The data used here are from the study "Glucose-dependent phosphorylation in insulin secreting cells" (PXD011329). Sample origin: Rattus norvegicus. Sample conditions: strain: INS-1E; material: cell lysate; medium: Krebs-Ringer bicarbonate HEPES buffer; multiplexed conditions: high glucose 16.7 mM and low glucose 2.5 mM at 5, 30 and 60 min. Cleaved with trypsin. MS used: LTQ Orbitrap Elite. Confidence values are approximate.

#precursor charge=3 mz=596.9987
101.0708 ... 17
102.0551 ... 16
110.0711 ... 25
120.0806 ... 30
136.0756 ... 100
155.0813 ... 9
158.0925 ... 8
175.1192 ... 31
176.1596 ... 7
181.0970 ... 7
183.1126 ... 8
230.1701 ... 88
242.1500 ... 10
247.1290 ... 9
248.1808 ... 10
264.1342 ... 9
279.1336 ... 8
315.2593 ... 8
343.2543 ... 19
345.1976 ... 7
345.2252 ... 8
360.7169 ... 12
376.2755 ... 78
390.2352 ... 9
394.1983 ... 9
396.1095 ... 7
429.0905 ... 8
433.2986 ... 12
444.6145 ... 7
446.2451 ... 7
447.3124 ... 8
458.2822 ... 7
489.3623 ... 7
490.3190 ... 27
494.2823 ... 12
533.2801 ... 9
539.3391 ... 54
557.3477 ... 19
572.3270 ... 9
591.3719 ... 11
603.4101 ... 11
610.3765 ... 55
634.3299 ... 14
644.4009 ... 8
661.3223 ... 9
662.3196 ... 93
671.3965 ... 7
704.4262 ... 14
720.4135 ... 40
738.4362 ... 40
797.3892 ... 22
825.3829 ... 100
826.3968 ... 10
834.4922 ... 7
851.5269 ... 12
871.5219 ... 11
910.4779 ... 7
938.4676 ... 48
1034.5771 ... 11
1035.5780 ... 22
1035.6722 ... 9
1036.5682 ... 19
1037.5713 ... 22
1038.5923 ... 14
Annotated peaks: [(376.2755, "y1 +K[+229.1629]"), (539.3391, "y2 +Y"), (610.3765, "y3 +A"), (738.4362, "y4 +Q"), (851.5269, "y5 +I"), (345.1976, "b1 +[+229.1629]-D"), (446.2451, "b2 +T"), (533.2801, "b3 +S"), (662.3196, "b4 +E"), (825.3829, "b5 +Y"), (938.4676, "b6 +I"), (834.4922, "y5-17"), (797.3892, "a5"), (910.4779, "a6"), (242.1500, "internal IQ"), (101.0708, "immonium Q"), (102.0551, "immonium E"), (136.0756, "immonium Y"), (230.1701, "cleaved tag")]
Potential peptides:
1. [+229.1629]-DTSEYIIQAYK[+229.1629] (secure, 99%)
Modified residues: a TMT 6/10/11-plex tag on the N-terminus and a TMT 6/10/11-plex tag on K11
Formula: C76[13C]8H131N15[15N]2O25
Backbone bonds with an ion: 10 of 10
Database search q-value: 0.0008
Protein match: N-alpha-acetyltransferase 25, NatB auxiliary subunit (Naa25, Q6QI44)
Position in protein: 576-586
Taxon: Rattus norvegicus
Observed mass: 1787.974 Da